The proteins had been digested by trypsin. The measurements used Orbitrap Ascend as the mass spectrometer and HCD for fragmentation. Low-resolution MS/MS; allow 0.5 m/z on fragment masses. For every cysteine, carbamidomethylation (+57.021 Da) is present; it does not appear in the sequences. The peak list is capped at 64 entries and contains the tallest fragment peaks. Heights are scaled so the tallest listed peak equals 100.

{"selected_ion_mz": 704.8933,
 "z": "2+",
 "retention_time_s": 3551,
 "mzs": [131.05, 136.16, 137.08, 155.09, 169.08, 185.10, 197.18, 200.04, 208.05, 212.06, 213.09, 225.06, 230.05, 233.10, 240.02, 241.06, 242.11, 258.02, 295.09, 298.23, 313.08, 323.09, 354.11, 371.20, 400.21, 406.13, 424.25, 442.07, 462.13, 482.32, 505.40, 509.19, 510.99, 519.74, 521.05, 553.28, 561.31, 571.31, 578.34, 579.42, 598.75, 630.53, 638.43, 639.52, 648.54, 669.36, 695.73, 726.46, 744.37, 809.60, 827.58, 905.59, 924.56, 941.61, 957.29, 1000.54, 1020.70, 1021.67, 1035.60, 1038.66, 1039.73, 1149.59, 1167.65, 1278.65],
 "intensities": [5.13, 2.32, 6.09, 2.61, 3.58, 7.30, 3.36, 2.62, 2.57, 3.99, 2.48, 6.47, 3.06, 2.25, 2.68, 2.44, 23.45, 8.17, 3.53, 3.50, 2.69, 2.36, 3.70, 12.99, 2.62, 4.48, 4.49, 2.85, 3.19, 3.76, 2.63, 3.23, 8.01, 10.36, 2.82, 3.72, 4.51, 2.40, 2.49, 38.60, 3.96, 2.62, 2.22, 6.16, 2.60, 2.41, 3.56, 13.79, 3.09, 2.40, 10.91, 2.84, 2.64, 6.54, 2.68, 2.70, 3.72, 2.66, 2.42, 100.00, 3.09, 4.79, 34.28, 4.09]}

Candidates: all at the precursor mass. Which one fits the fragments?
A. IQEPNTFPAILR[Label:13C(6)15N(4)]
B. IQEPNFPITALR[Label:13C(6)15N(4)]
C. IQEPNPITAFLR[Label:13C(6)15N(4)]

Selected: A, IQEPNTFPAILR[Label:13C(6)15N(4)]. The number of matched b and y ions is 13 for A, 10 for B and 10 for C.

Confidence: 99%
Fragment ions:
185.10,y1
225.06,b2-NH3
242.11,b2
298.23,y2
354.11,b3-NH3
371.20,b3
482.32,y4
510.99,y9-H2O++
519.74,y9++
561.31,y5-H2O
579.42,y5
726.46,y6
809.60,y7-H2O
827.58,y7
924.56,y8-NH3
941.61,y8
1038.66,y9
1039.73,y9 isotope
1149.59,y10-H2O
1167.65,y10
1278.65,y11-NH3